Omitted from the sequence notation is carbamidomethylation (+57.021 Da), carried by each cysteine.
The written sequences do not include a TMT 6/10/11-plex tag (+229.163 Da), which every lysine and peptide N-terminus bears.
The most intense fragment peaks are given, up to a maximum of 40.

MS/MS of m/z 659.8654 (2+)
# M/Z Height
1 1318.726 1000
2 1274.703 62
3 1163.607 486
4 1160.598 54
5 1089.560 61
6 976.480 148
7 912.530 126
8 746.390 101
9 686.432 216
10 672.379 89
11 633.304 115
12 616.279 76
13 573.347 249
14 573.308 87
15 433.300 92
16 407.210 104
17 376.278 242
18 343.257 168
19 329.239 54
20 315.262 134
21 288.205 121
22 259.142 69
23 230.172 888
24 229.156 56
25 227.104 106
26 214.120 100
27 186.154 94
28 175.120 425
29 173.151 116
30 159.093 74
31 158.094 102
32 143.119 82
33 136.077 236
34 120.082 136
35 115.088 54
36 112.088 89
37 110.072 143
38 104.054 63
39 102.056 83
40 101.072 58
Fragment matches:
precursor	1318.726
cleaved tag	230.172
y1	175.120
b3	573.347
b4	686.432
b1	343.257
y8	976.480
a1	315.262
b6	912.530
y5	633.304
y3	407.210
y1-NH3	158.094
y6	746.390
imm(R-NH3)	112.088
imm(E)	102.056
y5-NH3	616.279
y2-NH3	259.142
imm(M)	104.054
First choice: LTEIPEMTR (99%)
PTMs: only the fixed ones
Formula: C54[13C]4H100N13[15N]O18S
Calculated monoisotopic mass: 1317.7165 Da
Explained intensity: 61%
Backbone bonds with an ion: 5 of 8
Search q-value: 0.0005
Protein's organism: Cupriavidus necator
Observed mass: 1317.716 Da

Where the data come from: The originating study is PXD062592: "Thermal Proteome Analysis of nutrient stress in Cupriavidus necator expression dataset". Species of origin: Cupriavidus necator H16. Enzyme used for proteolysis: trypsin. MS instrument: Q Exactive. The software merged each recognised isotope cluster into one peak at charge 1.